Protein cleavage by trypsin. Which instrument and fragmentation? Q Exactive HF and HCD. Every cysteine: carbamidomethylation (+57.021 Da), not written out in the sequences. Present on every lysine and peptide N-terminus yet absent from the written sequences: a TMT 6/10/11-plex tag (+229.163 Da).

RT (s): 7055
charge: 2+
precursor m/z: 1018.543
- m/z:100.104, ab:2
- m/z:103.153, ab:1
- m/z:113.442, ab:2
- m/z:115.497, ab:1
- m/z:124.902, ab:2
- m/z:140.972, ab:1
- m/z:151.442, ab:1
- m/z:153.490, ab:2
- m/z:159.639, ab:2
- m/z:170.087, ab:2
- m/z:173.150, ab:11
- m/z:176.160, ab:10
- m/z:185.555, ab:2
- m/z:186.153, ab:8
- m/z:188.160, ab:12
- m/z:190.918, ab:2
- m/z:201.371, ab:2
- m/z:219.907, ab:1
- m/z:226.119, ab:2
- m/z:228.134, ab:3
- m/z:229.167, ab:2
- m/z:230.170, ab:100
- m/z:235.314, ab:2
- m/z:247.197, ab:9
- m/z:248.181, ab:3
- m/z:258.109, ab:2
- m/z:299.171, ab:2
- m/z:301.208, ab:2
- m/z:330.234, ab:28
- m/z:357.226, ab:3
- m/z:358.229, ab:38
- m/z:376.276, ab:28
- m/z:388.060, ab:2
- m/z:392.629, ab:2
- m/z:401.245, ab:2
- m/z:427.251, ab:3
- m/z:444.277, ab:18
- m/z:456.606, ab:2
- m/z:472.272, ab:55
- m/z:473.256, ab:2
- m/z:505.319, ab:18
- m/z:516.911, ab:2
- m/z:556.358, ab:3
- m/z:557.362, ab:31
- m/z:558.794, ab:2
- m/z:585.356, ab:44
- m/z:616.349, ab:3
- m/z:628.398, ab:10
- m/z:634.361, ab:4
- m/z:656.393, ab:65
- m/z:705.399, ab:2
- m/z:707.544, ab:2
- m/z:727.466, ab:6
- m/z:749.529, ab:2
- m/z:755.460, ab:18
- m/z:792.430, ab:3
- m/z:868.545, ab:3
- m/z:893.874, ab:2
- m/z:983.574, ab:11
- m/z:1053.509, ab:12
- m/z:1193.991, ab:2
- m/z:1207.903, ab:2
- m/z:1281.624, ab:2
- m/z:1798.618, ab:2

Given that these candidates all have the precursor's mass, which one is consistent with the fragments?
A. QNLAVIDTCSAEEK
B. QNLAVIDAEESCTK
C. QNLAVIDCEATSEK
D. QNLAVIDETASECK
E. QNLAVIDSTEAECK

The peptide is QNLAVIDTCSAEEK (A). Looking at matched b and y ions, we get 14 for A, 10 for B, 11 for C, 10 for D and 10 for E.

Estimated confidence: 0.99
What each peak is:
tag ion: 230.170
b4: 656.393
b2: 472.272
b3: 585.356
b1: 358.229
a3: 557.362
y1: 376.276
a1: 330.234
a2: 444.277
b5: 755.460
y2: 505.319
y7: 1053.509
b7: 983.574
a4: 628.398
a5: 727.466
y3: 634.361
int. NL: 228.134
b6: 868.545
y5: 792.430
y3-H2O: 616.349
y9: 1281.624
int. NLA: 299.171
y4: 705.399